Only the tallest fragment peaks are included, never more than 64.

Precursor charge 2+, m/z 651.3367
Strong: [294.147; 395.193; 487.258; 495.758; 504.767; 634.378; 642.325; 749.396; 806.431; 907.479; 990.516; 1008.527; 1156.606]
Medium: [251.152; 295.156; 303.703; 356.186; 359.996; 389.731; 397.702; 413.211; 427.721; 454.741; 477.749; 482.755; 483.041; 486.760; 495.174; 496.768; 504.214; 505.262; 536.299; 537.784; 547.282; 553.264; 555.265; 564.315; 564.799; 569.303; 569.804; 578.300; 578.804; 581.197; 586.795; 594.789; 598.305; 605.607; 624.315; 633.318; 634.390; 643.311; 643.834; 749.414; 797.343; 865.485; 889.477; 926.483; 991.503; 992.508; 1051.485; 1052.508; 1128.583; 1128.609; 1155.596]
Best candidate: LHRQVDGTTFQ
Probability: 0.99
Modifications: none | Chemical formula: C56H88N18O18 | Monoisotopic mass: 1300.6524 Da | Precursor mass error: +5.0 ppm | Explained intensity: 56% | From protein: Large ribosomal subunit protein mL62 (Mrpl58, Q8R035) | Residues: 30-40
Peak labels: 251.152 (b2), 294.147 (y2), 395.193 (y3), 495.758 (b9-H2O++), 504.767 (b9++), 553.264 (y5), 569.303 (b10-H2O++), 569.804 (b10-H2O++ 13C), 578.300 (b10++), 578.804 (b10++ 13C), 594.789 (y10++), 634.378 (b5), 642.325 (parent-H2O++), 806.431 (b7), 889.477 (b8-H2O), 907.479 (b8), 990.516 (b9-H2O), 991.503 (b9-NH3), 992.508 (b9-NH3 13C), 1008.527 (b9), 1155.596 (b10)

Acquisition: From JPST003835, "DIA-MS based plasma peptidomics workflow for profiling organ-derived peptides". Organism(s): Mus musculus. Recorded for this sample: material: liver; extract: endogenous peptide extract. Protease digestion: not performed. Instrument | timsTOF HT.